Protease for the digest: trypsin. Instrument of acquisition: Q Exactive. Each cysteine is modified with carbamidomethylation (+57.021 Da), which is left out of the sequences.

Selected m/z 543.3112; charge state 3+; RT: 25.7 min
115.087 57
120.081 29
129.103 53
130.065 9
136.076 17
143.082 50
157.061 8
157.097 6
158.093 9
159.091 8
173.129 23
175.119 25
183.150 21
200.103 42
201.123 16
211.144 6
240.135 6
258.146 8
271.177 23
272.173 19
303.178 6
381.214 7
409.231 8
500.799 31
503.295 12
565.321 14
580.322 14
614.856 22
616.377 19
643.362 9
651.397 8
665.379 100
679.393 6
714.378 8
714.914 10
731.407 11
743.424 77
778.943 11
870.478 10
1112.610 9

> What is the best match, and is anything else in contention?
AAGVTVELRDISLAGR [secure, 99%]

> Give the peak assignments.
115.087 a2 | 129.103 int GV-28 | 143.082 b2 | 157.097 int GV | 158.093 y1-17 | 173.129 int VT-28 | 175.119 y1 | 200.103 b3 | 201.123 int VT | 240.135 int GVT-18 | 258.146 int GVT | 303.178 y3 | 500.799 y9^2 | 503.295 y5 | 565.321 y10^2 | 614.856 y11^2 | 616.377 y6 | 665.379 y12^2 | 714.378 y7-17 | 714.914 y13^2 | 731.407 y7 | 743.424 y14^2 | 778.943 y15^2 | 870.478 y8-17 | 1112.610 y10-17